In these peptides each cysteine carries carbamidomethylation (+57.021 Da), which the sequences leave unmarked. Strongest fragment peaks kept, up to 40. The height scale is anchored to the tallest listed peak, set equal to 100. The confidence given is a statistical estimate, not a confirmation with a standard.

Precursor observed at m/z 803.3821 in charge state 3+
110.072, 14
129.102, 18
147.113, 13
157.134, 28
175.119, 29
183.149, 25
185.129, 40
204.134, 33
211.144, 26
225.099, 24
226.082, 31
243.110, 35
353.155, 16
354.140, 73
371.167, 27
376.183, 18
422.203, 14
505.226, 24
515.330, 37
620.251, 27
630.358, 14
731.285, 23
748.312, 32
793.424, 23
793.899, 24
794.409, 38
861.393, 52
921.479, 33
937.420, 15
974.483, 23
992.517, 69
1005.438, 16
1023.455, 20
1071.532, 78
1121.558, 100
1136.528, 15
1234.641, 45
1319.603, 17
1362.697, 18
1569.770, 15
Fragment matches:
1071.532: y10+
861.393: y8+
185.129: b2+
204.134: y2+
748.312: y7+
157.134: a2+
620.251: y6+
211.144: int. PL
183.149: int. PL-CO
505.226: y5+
225.099: int. SH
731.285: y7-NH3+
974.483: y9+
1023.455: b9+
376.183: y4+
129.102: y1-H2O+
1319.603: b12-H2O+
1005.438: b9-H2O+
1136.528: b10+
110.072: imm. H
147.113: y1+
Potential peptides:
1) LAEPSHWDSLNSPLIQDEGDGK - confident, 99%
Elemental formula: C104H158N28O38
Precursor error: -2.0 ppm
Explained intensity: 46%
Stretches of unproven order: L1-A2, E3-S9, N11-S12, G19-D20

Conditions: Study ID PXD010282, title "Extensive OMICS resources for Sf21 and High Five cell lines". The study's record names Spodoptera frugiperda and Trichoplusia ni. Sample conditions: strain: Sf21; material: cells; extract: tryptic peptides, high pH reversed-phase prefractionated; method: MaxQuant Andromeda peak list, HCD FTMS. Enzyme used for proteolysis: trypsin. These are deconvoluted peaks, so an ion of higher charge, the precursor included, can appear at its 1+ m/z.